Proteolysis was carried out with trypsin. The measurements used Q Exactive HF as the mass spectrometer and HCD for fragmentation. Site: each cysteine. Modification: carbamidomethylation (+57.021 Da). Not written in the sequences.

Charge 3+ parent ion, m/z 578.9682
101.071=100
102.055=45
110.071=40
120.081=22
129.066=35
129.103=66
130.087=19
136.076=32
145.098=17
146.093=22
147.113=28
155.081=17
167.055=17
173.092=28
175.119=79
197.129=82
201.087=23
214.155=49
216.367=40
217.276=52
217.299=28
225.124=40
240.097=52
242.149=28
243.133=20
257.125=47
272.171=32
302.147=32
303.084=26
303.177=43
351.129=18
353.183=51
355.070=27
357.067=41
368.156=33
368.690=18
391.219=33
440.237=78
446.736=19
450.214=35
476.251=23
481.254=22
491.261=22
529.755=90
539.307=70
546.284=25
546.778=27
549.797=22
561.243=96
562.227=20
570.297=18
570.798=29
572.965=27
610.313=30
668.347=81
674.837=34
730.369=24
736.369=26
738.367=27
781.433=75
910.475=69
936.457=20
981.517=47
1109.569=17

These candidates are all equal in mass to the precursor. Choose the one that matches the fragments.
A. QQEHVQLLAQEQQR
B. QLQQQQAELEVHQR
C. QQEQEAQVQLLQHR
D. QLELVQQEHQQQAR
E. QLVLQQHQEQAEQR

B, that is, QLQQQQAELEVHQR. The matched b and y ions number 3 for A, 12 for B, 3 for C, 2 for D and 3 for E.

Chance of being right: 99%
Fragment matches: {"y_1": 175.119, "y_2": 303.177, "y_3": 440.237, "y_4": 539.307, "y_5": 668.347, "y_6": 781.433, "y_6++": 391.219, "y_7": 910.475, "y_8": 981.517, "y_8++": 491.261, "y_9": 1109.569, "b_2": 242.149, "y_7-H2O++": 446.736, "y_9-H2O++": 546.284, "y_9-NH3++": 546.778, "y_10-H2O++": 610.313, "y_11-NH3++": 674.837, "y_12-H2O++": 738.367, "b_2-NH3": 225.124, "b_3-NH3": 353.183, "b_6-H2O": 736.369, "b_8-H2O": 936.457, "a_1": 101.071, "a_2": 214.155, "precursor-H2O+++": 572.965, "internal AE-CO": 173.092, "internal AE": 201.087, "internal EL": 243.133, "internal QQ": 257.125, "immonium E": 102.055, "immonium H": 110.071}